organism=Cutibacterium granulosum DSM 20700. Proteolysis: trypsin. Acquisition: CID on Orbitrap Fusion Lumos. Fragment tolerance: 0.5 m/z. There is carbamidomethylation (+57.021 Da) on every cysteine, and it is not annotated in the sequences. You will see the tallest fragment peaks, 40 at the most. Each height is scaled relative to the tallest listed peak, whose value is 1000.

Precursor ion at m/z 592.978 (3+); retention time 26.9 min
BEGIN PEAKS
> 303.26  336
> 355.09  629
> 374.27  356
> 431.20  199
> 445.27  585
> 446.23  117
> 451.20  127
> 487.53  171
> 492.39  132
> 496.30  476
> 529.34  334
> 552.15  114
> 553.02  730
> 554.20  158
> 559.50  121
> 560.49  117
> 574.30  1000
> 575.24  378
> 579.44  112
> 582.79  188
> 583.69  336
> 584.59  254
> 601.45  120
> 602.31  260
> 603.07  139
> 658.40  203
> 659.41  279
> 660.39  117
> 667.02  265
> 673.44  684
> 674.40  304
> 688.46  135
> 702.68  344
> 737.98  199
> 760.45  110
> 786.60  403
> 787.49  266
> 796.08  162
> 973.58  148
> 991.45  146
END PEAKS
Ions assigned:
y3 303.26
y4 374.27
y5 445.27
y6 574.30
y7 673.44
y8 786.60
b4 451.20
b9 991.45
b9++ 496.30
b10++ 553.02
b11++ 602.31
b12++ 667.02
b13++ 702.68
b14++ 737.98
b14+++ 492.39
b9-H2O++ 487.53
y5 13C 446.23
y6 13C 575.24
y7 13C 674.40
y8 13C 787.49
What it could be:
  ISHLGHSCVLVEAAGAR | 0.99
Intensity explained: 65%
Bonds covered: 7 of 16
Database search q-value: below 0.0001
Source protein: Zn-dependent hydrolase (H641_06423, U1F9P3)
Position in protein: 3-19
Order taken from the database: I1-L4, G5-V9, G15-R17